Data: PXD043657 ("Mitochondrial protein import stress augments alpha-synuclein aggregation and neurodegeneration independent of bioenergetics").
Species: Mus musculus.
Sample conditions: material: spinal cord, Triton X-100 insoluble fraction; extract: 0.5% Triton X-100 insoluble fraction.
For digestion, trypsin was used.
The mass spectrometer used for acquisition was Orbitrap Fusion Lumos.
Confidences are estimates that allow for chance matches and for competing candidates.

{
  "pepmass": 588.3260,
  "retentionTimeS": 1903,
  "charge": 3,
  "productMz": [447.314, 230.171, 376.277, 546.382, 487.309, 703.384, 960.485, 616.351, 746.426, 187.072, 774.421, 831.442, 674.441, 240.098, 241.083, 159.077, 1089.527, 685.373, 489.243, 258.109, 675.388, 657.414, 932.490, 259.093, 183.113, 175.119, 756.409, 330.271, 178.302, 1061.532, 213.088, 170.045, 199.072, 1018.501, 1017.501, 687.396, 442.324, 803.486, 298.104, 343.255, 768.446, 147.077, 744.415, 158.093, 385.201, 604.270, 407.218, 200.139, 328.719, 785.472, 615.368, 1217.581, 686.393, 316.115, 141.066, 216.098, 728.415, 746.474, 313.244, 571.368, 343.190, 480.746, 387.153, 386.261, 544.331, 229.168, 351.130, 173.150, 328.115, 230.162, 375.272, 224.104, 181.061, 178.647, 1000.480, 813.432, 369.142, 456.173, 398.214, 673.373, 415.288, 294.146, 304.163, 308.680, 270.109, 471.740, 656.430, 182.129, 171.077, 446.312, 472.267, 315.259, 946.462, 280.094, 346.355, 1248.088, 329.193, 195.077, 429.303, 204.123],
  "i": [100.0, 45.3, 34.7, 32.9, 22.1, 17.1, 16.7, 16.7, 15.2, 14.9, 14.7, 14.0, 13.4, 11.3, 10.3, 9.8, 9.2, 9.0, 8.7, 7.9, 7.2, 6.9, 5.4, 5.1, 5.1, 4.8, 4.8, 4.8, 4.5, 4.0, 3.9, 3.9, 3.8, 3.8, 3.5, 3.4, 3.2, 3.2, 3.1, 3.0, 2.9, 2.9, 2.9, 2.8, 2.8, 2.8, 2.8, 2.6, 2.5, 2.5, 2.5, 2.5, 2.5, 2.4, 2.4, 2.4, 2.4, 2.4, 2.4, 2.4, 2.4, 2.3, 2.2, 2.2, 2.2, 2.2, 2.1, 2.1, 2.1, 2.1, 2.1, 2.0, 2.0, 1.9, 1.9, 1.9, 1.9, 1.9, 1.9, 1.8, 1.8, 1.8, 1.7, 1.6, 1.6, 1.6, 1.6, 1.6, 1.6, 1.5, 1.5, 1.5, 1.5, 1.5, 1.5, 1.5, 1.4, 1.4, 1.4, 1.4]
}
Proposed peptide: K[TMT6plex]EESAGEEQVAK[TMT6plex] (99%)
Modified residues: a TMT 6/10/11-plex tag on K1 and a TMT 6/10/11-plex tag on K12
Monoisotopic mass: 1761.9514 Da
Error: +2.7 ppm
Intensity explained: 77%
Cleavages seen: 10 of 11
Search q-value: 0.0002
Source protein: Neurofilament light polypeptide (Nefl, P08551)
Protein's organism: Mus musculus
Observed mass: 1761.956 Da
Ion assignments:
mz,ion
141.07,internal SA-H2O
159.08,internal SA
187.07,internal GE
216.10,internal SAG
230.17,cleaved tag
240.10,internal EQ-H2O
241.08,internal EE-H2O
258.11,internal EQ
259.09,internal EE
298.10,internal GEE-H2O
308.68,b3²⁺
316.12,internal GEE
330.27,a1
343.19,b4-H2O²⁺
369.14,internal EEQ-H2O
376.28,y1
387.15,internal EEQ
407.22,b6-H2O²⁺
429.30,y2-H2O
447.31,y2
471.74,b7-H2O²⁺
480.75,b7²⁺
487.31,b2
546.38,y3
616.35,b3
656.43,y4-H2O
657.41,y4-NH3
674.44,y4
675.39,a4
685.37,b4-H2O
703.38,b4
746.43,a5
756.41,b5-H2O
774.42,b5
785.47,y5-H2O
803.49,y5
813.43,b6-H2O
831.44,b6
932.49,a7
960.49,b7
1061.53,a8
1089.53,b8
1217.58,b9